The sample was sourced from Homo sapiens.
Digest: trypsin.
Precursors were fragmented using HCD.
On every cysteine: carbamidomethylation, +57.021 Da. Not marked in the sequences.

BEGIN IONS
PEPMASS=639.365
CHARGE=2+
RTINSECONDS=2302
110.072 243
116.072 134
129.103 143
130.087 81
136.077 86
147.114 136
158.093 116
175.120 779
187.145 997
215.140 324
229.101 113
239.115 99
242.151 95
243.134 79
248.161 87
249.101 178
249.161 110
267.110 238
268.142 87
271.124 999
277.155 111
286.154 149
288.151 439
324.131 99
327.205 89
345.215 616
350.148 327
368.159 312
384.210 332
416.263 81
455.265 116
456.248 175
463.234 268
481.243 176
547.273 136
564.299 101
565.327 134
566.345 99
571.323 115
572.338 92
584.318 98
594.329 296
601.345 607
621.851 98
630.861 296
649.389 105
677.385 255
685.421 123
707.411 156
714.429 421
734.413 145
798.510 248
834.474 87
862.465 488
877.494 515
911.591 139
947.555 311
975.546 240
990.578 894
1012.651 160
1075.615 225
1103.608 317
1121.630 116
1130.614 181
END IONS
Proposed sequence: MRIYLGQLQR - 99%
PTMs: none; Formula: C56H96N18O14S; Calculated monoisotopic mass: 1276.7074 Da; Cleavages seen: 8 of 9; Taxon: Homo sapiens; Residues whose order the peaks leave open: M1-R2
Peak identities: 271.124 is b2-NH3, 990.578 is y8, 175.120 is y1, 601.345 is y5, 877.494 is y7, 862.465 is b7, 288.151 is b2, 714.429 is y6, 384.210 is b3-NH3, 1103.608 is b9, 947.555 is a8, 677.385 is b5, 975.546 is b8, 1075.615 is a9, 286.154 is y2-NH3, 734.413 is b6, 547.273 is b4-NH3, 565.327 is y9-NH3^2, 158.093 is y1-NH3, 277.155 is IY internal, 249.161 is IY-CO internal, 649.389 is a5, 564.299 is b4, 584.318 is y5-NH3, 242.151 is QL internal, 834.474 is a7, 136.077 is imm Y, 416.263 is y3